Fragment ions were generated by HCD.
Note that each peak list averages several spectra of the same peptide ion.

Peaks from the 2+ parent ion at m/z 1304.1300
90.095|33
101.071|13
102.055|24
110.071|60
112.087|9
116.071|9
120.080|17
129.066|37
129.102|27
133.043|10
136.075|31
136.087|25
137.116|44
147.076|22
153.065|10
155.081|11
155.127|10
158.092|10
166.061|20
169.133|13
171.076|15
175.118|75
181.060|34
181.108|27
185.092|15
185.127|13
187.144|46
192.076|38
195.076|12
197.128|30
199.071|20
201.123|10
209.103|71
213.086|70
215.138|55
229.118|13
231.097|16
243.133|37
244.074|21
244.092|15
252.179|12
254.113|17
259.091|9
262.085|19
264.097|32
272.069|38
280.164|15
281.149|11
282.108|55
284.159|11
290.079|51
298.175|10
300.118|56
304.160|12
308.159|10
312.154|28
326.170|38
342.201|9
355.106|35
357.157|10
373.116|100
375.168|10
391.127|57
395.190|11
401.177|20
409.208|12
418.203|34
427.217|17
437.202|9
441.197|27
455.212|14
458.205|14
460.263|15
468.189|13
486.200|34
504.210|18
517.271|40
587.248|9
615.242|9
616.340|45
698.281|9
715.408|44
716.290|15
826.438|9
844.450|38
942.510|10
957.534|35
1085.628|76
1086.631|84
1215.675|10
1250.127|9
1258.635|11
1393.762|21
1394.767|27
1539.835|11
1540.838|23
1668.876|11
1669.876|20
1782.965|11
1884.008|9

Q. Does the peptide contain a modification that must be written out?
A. Reportable modification: yes; carbamidomethylation on C2 and carboxylation on M10.

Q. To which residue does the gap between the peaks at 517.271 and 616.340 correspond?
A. The separation is 99.069, consistent with valine (V) at residue mass 99.068.

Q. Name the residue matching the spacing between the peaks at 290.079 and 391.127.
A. Gap: 101.048 | Match: threonine (T) | Residue mass: 101.048

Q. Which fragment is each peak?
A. 175.12 (y1 +R) | 304.16 (y2 +E) | 418.20 (y3 +N) | 517.27 (y4 +V) | 616.34 (y5 +V) | 715.41 (y6 +V) | 844.45 (y7 +E) | 957.53 (y8 +L) | 1085.63 (y9 +K) | 290.08 (b2 +EC(cam)) | 391.13 (b3 +T) | 504.21 (b4 +L) | 158.09 (y1-NH3) | 401.18 (y3-NH3) | 826.44 (y7-H2O) | 272.07 (b2-H2O) | 373.12 (b3-H2O) | 486.20 (b4-H2O) | 615.24 (b5-H2O) | 716.29 (b6-H2O) | 102.06 (a1) | 262.09 (a2) | 342.20 (internal LEV) | 357.16 (internal C(cam)TL-H2O) | 375.17 (internal C(cam)TL) | 112.09 (immonium R-NH3) | 133.04 (immonium C(cam)) | 1086.63 (y9 M+1)

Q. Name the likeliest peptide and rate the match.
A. EC(cam)TLETLEEM(co2)LEKLEVVVNER - 99%

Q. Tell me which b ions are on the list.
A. b2, b3 and b4.

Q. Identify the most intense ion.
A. What appears at m/z 373.116 is b3-H2O, namely the first 3 residues (ECT), charge 1+ after loss of water.